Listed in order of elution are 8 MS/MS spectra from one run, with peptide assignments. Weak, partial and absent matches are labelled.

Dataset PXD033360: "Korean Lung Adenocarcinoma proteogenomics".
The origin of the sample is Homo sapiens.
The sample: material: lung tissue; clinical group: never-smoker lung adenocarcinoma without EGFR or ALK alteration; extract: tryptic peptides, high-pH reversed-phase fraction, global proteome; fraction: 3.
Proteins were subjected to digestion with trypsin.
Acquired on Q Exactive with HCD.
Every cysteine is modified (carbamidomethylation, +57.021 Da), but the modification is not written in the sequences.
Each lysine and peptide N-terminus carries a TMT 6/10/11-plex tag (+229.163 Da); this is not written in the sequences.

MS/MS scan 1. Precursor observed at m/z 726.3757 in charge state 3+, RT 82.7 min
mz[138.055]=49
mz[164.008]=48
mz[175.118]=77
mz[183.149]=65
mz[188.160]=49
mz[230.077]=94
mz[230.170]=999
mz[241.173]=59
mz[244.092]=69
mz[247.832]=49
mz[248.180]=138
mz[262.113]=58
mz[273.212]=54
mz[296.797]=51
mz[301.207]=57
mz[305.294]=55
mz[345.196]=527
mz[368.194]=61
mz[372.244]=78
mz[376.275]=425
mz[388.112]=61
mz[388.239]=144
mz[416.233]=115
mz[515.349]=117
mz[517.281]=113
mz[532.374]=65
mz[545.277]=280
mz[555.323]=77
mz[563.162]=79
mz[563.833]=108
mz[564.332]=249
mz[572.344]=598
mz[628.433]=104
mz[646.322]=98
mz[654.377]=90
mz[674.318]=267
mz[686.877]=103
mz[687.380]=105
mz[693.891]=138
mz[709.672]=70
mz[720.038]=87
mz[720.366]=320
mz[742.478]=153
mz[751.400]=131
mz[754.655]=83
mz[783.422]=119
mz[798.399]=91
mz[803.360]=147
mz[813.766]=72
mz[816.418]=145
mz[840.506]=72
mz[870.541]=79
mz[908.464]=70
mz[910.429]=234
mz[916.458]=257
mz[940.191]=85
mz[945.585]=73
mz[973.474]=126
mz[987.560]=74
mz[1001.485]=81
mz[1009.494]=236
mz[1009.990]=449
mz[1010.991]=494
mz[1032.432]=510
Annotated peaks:
  376.275 y1
  532.374 y2
  572.344 y8++
  686.877 y11++
  751.400 y12++
  345.196 b1
  416.233 b2
  545.277 b3
  674.318 b4
  803.360 b5
  1032.432 b8
  515.349 y2-NH3
  628.433 y3-NH3
  742.478 y4-NH3
  870.541 y5-NH3
  563.833 y8-NH3++
  388.239 a2
  517.281 a3
  646.322 a4
  720.038 precursor-NH3+++
  230.077 int(GGD)
  244.092 int(EGG)
  230.170 whole tag
  564.332 y8-NH3++ 13C
  687.380 y11++ 13C
  720.366 precursor-NH3+++ 13C
Plausible peptides:
1. DAEEEGGDQAGQNIRK via the M+2 peak, probability 99%
Theoretical neutral mass: 2174.0969 Da
Bonds covered: 8 of 15
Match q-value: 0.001

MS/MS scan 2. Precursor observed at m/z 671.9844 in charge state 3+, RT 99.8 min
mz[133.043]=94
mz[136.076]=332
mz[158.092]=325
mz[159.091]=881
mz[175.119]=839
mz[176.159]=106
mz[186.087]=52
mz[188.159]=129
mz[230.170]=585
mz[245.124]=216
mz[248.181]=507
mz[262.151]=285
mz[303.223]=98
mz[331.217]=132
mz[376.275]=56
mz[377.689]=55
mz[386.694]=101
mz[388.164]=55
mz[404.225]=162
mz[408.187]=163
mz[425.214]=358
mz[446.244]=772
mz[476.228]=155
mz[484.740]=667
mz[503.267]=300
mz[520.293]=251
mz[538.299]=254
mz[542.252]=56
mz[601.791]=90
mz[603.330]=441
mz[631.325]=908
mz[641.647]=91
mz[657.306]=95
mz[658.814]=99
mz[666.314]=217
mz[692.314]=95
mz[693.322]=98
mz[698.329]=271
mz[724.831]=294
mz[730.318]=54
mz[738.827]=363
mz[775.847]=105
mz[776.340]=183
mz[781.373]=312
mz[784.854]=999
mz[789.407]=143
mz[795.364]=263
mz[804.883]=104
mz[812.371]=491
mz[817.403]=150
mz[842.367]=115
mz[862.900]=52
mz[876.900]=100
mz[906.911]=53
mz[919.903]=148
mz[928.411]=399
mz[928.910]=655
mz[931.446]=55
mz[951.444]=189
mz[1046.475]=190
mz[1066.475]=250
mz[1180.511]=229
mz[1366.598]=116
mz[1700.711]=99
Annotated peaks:
  175.119 y1
  262.151 y2
  425.214 y3
  538.299 y4
  698.329 y5
  812.371 y6
  484.740 y7++
  542.252 y8++
  692.314 y10++
  784.854 y12++
  842.367 y13++
  331.217 b1
  446.244 b2
  503.267 b3
  631.325 b4
  817.403 b5
  931.446 b6
  1046.475 b7
  601.791 b8++
  658.814 b9++
  738.827 b10++
  795.364 b11++
  876.900 b12++
  158.092 y1-NH3
  245.124 y2-NH3
  408.187 y3-NH3
  520.293 y4-H2O
  951.444 y7-NH3
  476.228 y7-NH3++
  1066.475 y8-NH3
  1180.511 y9-NH3
  1366.598 y10-NH3
  775.847 y12-H2O++
  776.340 y12-NH3++
  730.318 b10-NH3++
  303.223 a1
  603.330 a4
  789.407 a5
  666.314 precursor-NH3+++
  186.087 int(GQ)
  388.164 int(NCL)
  133.043 Imm-C(cam)
  136.076 Imm-Y
  159.091 Imm-W
  230.170 whole tag
Plausible peptides:
1. TDGQWNDRNCLYSR, probability 99%
Theoretical neutral mass: 2012.9326 Da
Precursor mass error: -0.6 ppm
Bonds covered: 13 of 13
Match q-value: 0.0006

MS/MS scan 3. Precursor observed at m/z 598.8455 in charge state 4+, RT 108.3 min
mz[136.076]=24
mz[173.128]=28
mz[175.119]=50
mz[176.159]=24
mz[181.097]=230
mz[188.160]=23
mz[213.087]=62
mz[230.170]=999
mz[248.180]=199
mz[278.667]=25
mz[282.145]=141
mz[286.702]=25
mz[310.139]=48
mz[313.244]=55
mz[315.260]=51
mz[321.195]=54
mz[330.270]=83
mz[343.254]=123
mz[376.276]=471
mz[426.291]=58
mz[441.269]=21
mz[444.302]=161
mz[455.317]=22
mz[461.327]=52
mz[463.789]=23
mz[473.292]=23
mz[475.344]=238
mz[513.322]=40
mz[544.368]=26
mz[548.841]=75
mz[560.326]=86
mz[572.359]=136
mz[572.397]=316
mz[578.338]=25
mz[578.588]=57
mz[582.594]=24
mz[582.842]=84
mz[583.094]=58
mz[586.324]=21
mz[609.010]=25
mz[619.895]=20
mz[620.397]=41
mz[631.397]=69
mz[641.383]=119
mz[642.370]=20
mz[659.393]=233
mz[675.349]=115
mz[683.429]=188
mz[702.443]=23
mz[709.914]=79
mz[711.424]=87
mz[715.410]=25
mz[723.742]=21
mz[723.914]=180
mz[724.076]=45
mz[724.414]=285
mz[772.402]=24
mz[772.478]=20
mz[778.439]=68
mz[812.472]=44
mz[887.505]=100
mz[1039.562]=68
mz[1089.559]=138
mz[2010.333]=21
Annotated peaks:
  376.276 y1
  475.344 y2
  572.397 y3
  286.702 y3++
  343.254 b1
  444.302 b2
  572.359 b3
  659.393 b4
  772.478 b5
  887.505 b6
  1089.559 b8
  723.914 b9++
  683.429 y4-H2O
  426.291 b2-H2O
  641.383 b4-H2O
  642.370 b4-NH3
  315.260 a1
  544.368 a3
  631.397 a4
  582.594 precursor-CH4SO++++
  455.317 int(KP)
  473.292 int(DK)
  560.326 int(SDK)
  675.349 int(DSDK)
  230.170 whole tag
  582.842 precursor-CH4SO++++ 13C
  583.094 precursor-CH4SO++++ 13C2
  724.414 b9++ 13C
Plausible peptides:
1. LTQSLDSDKPM(ox)EPVK via the M+1 peak, probability 80%
2. LTQSLDSDKP(ox)MEPVK via the M+1 peak, probability 5%
The peaks do not settle the modification site.

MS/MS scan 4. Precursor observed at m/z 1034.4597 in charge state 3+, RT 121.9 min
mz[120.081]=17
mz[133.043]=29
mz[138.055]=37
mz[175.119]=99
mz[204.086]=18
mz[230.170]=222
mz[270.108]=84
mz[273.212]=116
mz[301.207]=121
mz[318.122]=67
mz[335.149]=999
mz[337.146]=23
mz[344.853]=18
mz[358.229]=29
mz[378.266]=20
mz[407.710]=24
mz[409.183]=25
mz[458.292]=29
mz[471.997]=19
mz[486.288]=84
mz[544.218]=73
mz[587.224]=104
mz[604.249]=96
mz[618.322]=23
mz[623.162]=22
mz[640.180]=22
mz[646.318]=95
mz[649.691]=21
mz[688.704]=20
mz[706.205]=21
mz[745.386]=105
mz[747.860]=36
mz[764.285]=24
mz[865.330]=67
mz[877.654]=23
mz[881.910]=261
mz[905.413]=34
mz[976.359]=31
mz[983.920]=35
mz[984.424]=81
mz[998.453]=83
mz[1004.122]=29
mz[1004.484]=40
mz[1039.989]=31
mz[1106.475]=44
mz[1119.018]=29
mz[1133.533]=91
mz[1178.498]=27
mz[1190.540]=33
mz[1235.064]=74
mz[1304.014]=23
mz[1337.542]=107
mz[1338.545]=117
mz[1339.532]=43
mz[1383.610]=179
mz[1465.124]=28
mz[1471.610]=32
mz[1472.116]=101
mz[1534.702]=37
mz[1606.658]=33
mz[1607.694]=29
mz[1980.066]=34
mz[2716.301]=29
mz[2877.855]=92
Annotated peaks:
  175.119 y1
  335.149 y2
  604.249 y5
  764.285 y6
  865.330 y7
  1106.475 y9
  1337.542 y11
  1606.658 y14
  983.920 y17++
  301.207 b1
  358.229 b2
  486.288 b3
  646.318 b4
  745.386 b5
  905.413 b6
  1004.484 b7
  1133.533 b8
  1190.540 b9
  881.910 b14++
  318.122 y2-NH3
  587.224 y5-NH3
  976.359 y8-NH3
  273.212 a1
  458.292 a3
  618.322 a4
  270.108 int(GPD)
  120.081 Imm-F
  133.043 Imm-C(cam)
  230.170 whole tag
  984.424 y17++ 13C
  1338.545 y11 13C
Plausible peptides:
1. AGQCVCVEGFRGPDCAIQTCPGDCR via the M+2 peak, probability 99%
Theoretical neutral mass: 3098.3452 Da
Bonds covered: 17 of 24
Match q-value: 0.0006

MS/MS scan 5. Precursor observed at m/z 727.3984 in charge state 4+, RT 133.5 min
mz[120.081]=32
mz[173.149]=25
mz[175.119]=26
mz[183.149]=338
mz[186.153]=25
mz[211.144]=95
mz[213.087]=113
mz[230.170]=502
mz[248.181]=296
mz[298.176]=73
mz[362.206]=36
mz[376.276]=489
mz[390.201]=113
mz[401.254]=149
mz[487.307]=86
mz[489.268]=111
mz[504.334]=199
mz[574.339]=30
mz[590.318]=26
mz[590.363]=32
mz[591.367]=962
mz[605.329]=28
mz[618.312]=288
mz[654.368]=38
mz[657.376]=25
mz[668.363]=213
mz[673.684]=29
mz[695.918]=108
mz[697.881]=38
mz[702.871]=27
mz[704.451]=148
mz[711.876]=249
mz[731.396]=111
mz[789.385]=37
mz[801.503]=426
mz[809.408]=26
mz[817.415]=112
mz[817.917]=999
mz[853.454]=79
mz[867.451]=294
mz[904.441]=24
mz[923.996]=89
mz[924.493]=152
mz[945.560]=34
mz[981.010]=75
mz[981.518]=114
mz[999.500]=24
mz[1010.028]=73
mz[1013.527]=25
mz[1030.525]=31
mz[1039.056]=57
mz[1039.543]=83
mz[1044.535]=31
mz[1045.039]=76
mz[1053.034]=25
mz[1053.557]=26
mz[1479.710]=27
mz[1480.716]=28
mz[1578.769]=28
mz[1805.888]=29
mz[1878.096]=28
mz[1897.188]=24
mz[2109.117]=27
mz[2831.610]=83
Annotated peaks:
  376.276 y1
  504.334 y2
  591.367 y3
  704.451 y4
  801.503 y5
  401.254 y5++
  945.560 y7
  390.201 b1
  489.268 b2
  618.312 b3
  731.396 b4
  668.363 b7++
  711.876 b8++
  817.917 b10++
  867.451 b11++
  923.996 b12++
  981.010 b13++
  1053.034 b15++
  487.307 y2-NH3
  574.339 y3-NH3
  702.871 b8-H2O++
  809.408 b10-NH3++
  1044.535 b15-NH3++
  362.206 a1
  590.318 a3
  183.149 int(PI-CO)
  211.144 int(PI)
  213.087 int(PD)
  298.176 int(SPI)
  605.329 int(SCK)
  657.376 int(KSPD)
  230.170 whole tag
  924.493 b12++ 13C
  981.518 b13++ 13C
  1045.039 b15-NH3++ 13C
Plausible peptides:
1. CVEISCKSPDVINGSPISQK via the M+1 peak, probability 95%
Theoretical neutral mass: 2904.5658 Da
Bonds covered: 15 of 19
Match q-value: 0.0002

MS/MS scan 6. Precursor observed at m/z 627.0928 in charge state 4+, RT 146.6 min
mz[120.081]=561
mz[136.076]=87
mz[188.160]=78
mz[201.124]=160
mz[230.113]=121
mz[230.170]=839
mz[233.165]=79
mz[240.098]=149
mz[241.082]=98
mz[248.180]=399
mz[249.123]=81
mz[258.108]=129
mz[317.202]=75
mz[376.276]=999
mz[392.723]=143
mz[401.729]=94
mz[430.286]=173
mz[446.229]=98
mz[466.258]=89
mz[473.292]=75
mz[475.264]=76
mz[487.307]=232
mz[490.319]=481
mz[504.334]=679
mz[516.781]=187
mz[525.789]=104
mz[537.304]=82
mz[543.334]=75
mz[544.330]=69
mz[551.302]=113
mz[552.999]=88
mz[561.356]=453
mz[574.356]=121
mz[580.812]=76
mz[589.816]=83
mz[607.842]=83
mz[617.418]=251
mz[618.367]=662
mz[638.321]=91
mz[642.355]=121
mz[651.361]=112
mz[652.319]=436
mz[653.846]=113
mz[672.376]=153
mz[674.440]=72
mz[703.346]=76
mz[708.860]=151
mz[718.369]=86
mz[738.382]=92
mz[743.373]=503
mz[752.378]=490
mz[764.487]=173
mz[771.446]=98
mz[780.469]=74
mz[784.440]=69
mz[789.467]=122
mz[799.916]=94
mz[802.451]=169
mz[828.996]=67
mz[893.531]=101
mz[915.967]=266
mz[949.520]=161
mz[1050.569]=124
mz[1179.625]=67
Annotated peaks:
  376.276 y1
  490.319 y2
  561.356 y3
  674.440 y4
  789.467 y5
  703.346 b5
  652.319 b10++
  708.860 b11++
  752.378 b12++
  915.967 b15++
  473.292 y2-NH3
  544.330 y3-NH3
  743.373 b12-H2O++
  799.916 b13-H2O++
  240.098 int(GEA-H2O)
  258.108 int(GEA)
  230.170 whole tag
Plausible peptides:
1. TGEADREVSEISIVDIANK via the M+1 peak, probability 90%
Theoretical neutral mass: 2503.3535 Da
Bonds covered: 9 of 18
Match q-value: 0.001

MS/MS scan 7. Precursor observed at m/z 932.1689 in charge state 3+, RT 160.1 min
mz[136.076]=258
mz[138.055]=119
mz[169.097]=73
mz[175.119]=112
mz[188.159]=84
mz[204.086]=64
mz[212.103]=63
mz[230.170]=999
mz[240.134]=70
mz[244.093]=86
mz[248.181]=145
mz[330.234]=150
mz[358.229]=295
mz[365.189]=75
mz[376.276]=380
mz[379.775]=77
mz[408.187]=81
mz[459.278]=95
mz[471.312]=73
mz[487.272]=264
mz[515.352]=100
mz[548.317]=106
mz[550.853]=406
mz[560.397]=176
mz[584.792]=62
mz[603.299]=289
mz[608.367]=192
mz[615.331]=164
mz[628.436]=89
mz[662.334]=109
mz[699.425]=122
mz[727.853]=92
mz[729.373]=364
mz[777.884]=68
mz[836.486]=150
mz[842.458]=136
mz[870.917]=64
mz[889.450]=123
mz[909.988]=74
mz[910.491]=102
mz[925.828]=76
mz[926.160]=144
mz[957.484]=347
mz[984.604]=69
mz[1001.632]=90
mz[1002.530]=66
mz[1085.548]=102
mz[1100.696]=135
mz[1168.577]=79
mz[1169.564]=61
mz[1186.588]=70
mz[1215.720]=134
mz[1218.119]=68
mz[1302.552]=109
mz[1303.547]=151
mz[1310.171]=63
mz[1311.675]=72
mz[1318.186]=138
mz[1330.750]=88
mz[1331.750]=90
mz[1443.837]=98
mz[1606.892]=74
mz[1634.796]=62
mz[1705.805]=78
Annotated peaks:
  376.276 y1
  379.775 y4++
  1001.632 y6
  1100.696 y7
  550.853 y7++
  1215.720 y8
  608.367 y8++
  1330.750 y9
  1443.837 y10
  1606.892 y11
  358.229 b1
  487.272 b2
  615.331 b3
  729.373 b4
  842.458 b5
  957.484 b6
  1085.548 b7
  1186.588 b8
  515.352 y2-NH3
  628.436 y3-NH3
  984.604 y6-NH3
  909.988 y13-NH3++
  1168.577 b8-H2O
  1169.564 b8-NH3
  330.234 a1
  459.278 a2
  925.828 precursor-NH3+++
  244.093 int(DQ)
  136.076 Imm-Y
  230.170 whole tag
  910.491 y13-NH3++ 13C
  926.160 precursor-NH3+++ 13C
  1331.750 y9 13C
Plausible peptides:
1. QEQNLDQTYLDDVNEIIRK via the M+2 peak, probability 99%
Theoretical neutral mass: 2791.4758 Da
Bonds covered: 15 of 18
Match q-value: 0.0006

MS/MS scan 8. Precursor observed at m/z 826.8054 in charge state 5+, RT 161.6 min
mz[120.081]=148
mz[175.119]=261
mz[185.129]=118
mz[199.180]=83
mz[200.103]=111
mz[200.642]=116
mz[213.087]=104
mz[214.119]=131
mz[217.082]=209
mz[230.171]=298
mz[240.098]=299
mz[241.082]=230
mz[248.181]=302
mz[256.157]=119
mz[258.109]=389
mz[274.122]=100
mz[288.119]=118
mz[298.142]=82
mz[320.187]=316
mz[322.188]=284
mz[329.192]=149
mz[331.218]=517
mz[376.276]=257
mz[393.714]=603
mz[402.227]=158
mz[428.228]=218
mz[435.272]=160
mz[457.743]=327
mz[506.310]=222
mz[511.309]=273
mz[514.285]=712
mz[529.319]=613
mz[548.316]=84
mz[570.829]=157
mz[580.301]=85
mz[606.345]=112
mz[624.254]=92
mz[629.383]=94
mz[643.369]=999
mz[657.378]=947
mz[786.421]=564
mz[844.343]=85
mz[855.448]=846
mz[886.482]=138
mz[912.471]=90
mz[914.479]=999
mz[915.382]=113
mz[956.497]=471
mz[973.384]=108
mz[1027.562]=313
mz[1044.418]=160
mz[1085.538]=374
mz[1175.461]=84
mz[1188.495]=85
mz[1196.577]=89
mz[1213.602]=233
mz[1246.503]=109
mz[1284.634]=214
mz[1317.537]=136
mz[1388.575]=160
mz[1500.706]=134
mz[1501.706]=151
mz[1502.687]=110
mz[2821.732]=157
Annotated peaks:
  175.119 y1
  322.188 y2
  435.272 y3
  506.310 y4
  643.369 y5
  855.448 y7
  428.228 y7++
  956.497 y8
  1085.538 y9
  1213.602 y10
  1284.634 y11
  1500.706 y13
  331.218 b1
  529.319 b3
  657.378 b4
  786.421 b5
  914.479 b6
  1027.562 b7
  1196.577 y10-NH3
  511.309 b3-H2O
  629.383 a4
  886.482 a6
  185.129 int(LA)
  200.103 int(AQ)
  213.087 int(PD)
  214.119 int(AAA)
  217.082 int(SE)
  240.098 int(QE-H2O)
  258.109 int(QE)
  274.122 int(AAM)
  288.119 int(SEA)
  120.081 Imm-F
  230.171 whole tag
  1501.706 y13 13C
Plausible peptides:
1. TPTQEQLLAAAMAAARGEDEDEVSEAQETPDHAIFR via the M+3 peak, probability 90%
Theoretical neutral mass: 4125.9752 Da
Bonds covered: 17 of 35
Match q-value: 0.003